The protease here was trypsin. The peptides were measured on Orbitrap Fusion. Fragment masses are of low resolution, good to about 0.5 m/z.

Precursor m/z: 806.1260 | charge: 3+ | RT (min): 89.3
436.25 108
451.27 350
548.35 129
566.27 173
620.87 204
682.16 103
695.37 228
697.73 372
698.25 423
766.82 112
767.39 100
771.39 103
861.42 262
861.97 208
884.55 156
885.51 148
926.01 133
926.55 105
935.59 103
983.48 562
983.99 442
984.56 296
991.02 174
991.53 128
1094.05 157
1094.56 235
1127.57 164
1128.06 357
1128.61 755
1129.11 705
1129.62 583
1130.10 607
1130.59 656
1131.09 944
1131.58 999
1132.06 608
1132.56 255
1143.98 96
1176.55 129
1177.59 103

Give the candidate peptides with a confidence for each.
1. [TMTpro]-MYATIYELK[TMTpro]EDK[TMTpro] [confident]

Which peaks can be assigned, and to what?
| m/z | ion |
|---|---|
| 436.25 | b1 |
| 451.27 | y1 |
| 548.35 | y2-H2O |
| 566.27 | y2 |
| 620.87 | y5(2+) |
| 695.37 | y3 |
| 766.82 | y7(2+) |
| 771.39 | b4 |
| 861.42 | b9(2+) |
| 884.55 | b5 |
| 926.01 | b10(2+) |
| 983.48 | b11(2+) |
| 991.02 | y11(2+) |
| 1127.57 | y4 |
| 1176.55 | b7 |
| 1177.59 | b7 M+1 |

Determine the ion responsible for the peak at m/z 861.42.
The ion b9(2+) accounts for m/z 861.42: the first 9 residues (MYATIYELK), charge 2+.